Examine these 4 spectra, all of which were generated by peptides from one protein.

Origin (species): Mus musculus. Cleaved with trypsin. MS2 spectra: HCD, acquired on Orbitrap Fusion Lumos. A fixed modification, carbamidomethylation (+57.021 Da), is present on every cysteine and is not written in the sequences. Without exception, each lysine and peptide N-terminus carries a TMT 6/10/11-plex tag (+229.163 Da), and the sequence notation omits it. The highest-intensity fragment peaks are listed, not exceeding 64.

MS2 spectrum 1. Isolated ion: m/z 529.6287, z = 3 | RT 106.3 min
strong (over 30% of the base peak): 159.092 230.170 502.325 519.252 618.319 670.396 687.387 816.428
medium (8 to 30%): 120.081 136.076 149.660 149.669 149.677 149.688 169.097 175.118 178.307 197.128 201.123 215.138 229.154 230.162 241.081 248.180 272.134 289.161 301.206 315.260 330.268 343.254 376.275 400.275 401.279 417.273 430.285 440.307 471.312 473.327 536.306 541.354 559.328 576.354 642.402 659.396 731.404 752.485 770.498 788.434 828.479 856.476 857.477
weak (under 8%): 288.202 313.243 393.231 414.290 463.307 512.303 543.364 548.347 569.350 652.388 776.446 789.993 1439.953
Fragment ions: immonium W (159.092); y1+ (175.118); cleaved tag (230.170); y2-NH3+ (272.134); y2+ (289.161); b2+ (440.307); y4+ (519.252); b3+ (541.354); y5+ (618.319); a4+ (642.402); b4-H2O+ (652.388); b4+ (670.396); y6+ (731.404); a5+ (828.479); b5+ (856.476); b5+ isotope (857.477)
Shortlist:
#1 PLTEWLVTENR (99%)

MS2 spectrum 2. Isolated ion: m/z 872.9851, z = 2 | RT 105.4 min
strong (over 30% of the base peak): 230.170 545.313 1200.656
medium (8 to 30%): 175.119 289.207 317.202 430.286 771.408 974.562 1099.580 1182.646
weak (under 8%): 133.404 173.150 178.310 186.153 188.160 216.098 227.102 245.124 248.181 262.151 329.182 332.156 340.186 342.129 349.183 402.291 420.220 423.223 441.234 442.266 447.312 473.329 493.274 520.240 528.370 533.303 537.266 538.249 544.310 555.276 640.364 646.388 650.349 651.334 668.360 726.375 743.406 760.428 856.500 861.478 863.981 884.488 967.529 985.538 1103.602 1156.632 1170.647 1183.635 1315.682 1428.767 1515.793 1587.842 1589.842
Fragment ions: y1+ (175.119); internal TN (216.098); internal PE (227.102); cleaved tag (230.170); y2-NH3+ (245.124); y2+ (262.151); a1+ (289.207); b1+ (317.202); internal LTN (329.182); y3-NH3+ (332.156); internal PEL (340.186); internal DPE (342.129); y3+ (349.183); a2+ (402.291); y4+ (420.220); b2+ (430.286); internal PELT (441.234); internal LTNI (442.266); y5+ (533.303); b3+ (545.313); internal PELTN (555.276); y6+ (646.388); internal PELTNI (668.360); y7-NH3+ (743.406); y7+ (760.428); b5+ (771.408); a6+ (856.500); y8+ (861.478); precursor-H2O++ (863.981); b6+ (884.488); b7-H2O+ (967.529); y9+ (974.562); b7+ (985.538); b8+ (1099.580); y10+ (1103.602); y11-H2O+ (1182.646); y11-NH3+ (1183.635); y11+ (1200.656); y12+ (1315.682); y13+ (1428.767)
Shortlist:
#1 SLDPELTNILASSR (99%)

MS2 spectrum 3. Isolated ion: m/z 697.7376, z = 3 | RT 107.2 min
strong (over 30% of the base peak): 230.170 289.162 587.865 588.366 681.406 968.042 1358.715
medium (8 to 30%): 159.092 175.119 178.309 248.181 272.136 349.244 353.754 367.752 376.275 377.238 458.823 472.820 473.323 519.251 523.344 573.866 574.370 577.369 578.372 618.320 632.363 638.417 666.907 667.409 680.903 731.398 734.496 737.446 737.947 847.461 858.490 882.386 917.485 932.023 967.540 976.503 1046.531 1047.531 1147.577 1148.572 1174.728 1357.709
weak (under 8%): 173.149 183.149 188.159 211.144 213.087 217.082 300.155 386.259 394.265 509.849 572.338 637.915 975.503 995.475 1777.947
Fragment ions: immonium W (159.092); y1+ (175.119); cleaved tag (230.170); y2-NH3+ (272.136); y2+ (289.162); a1+ (349.244); b2++ (367.752); b1+ (377.238); b4++ (472.820); b4++ isotope (473.323); y4+ (519.251); b5++ (523.344); b6++ (587.865); b6++ isotope (588.366); y5+ (618.320); b7++ (680.903); y6+ (731.398); b2+ (734.496); b8++ (737.446); b8++ isotope (737.947); y7+ (917.485); y8+ (1046.531); y8+ isotope (1047.531); y9+ (1147.577); y9+ isotope (1148.572); b6+ (1174.728); y11+ (1357.709); y11+ isotope (1358.715)
Shortlist:
#1 FKPLTEWLVTENR (99%)

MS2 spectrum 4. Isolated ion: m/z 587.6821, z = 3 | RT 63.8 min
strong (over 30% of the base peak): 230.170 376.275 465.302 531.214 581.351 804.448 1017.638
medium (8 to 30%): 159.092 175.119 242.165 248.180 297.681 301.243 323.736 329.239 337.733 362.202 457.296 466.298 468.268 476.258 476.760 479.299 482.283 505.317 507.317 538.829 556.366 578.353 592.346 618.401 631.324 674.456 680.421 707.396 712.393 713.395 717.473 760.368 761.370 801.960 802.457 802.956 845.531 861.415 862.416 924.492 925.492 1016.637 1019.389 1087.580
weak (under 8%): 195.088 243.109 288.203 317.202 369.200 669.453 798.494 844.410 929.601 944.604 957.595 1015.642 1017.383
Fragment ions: immonium W (159.092); cleaved tag (230.170); b1+ (317.202); b2++ (337.733); y1+ (376.275); b4++ (479.299); y8+++ (482.283); y2+ (507.317); y3+ (578.353); b6++ (592.346); b2+ (674.456); y4+ (707.396); y5+ (804.448); a4+ (929.601); b4+ (957.595); y7+ (1087.580)
Shortlist:
#1 SKPWPEAMK (99%)

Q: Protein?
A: Angiotensin-converting enzyme (Ace, P09470).

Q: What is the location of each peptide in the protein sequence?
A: SLDPELTNILASSR (172-185), SKPWPEAMK (1181-1189), FKPLTEWLVTENR (1206-1218), PLTEWLVTENR (1208-1218).

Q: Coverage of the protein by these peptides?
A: Sequence coverage is 3% (36 of 1312 residues).